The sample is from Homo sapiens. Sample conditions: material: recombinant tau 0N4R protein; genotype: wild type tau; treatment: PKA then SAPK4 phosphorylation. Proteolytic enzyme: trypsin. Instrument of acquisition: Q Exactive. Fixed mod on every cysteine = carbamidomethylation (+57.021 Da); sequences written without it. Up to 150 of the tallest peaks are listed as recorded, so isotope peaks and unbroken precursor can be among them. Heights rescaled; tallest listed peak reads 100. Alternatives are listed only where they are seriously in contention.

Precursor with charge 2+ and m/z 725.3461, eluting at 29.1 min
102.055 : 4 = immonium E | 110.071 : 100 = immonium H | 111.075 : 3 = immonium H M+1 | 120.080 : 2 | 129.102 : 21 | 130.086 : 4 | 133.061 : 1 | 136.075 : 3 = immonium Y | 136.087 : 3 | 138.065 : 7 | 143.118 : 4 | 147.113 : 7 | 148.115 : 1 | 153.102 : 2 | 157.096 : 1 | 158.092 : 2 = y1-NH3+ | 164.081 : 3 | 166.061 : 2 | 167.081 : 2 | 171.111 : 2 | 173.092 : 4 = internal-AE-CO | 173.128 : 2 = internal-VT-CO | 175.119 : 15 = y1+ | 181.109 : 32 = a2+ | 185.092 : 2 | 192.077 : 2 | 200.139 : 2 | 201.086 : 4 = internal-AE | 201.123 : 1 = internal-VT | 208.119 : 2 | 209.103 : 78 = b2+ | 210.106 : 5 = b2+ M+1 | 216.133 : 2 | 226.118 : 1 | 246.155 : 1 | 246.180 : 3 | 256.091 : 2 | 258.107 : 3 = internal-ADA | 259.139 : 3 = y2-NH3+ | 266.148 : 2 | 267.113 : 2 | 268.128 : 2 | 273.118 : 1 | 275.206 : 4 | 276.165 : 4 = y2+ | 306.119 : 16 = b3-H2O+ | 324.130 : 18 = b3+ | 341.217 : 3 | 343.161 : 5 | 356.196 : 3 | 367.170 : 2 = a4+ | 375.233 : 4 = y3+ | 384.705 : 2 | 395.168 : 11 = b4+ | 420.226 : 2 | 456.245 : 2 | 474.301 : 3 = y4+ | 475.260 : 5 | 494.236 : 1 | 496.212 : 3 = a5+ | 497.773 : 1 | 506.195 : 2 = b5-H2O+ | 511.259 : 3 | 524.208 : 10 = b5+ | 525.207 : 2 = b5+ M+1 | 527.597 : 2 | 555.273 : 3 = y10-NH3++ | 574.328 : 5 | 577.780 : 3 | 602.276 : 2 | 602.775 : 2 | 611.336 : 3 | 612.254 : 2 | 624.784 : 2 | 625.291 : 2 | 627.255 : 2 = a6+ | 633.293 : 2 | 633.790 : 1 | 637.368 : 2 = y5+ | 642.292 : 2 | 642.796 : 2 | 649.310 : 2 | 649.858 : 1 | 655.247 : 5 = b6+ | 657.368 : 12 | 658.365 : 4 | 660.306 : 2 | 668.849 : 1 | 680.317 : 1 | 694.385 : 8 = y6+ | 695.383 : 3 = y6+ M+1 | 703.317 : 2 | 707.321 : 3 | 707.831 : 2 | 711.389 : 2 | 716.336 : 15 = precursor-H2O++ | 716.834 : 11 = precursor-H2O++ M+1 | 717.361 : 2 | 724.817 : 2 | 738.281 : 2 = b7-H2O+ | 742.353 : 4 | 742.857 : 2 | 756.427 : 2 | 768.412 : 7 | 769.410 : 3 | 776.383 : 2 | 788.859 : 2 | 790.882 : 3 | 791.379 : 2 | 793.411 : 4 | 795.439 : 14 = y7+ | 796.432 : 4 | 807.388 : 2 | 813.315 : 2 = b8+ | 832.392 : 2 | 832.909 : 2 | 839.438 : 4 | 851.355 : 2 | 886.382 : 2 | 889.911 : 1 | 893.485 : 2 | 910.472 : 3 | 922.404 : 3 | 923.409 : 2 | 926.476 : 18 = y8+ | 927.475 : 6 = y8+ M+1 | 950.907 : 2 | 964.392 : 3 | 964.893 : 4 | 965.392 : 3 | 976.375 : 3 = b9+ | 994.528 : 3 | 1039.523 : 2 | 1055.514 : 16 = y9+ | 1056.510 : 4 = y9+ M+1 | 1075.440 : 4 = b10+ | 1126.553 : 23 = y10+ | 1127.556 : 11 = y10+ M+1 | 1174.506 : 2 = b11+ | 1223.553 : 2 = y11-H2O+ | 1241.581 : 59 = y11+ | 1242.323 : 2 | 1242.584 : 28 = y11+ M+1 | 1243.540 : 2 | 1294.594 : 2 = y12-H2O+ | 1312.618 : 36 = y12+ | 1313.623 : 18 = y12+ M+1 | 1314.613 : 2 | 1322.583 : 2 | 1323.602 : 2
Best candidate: HADAEMTGYVVTR
Assignment confidence: high, 99%
Modified residues: none | Theoretical neutral mass: 1448.6718 Da | Precursor error: +4.0 ppm | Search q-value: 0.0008 | Source protein: Mitogen-activated protein kinase 13 (MAPK13, O15264) | Precursor neutral mass: 1448.678 Da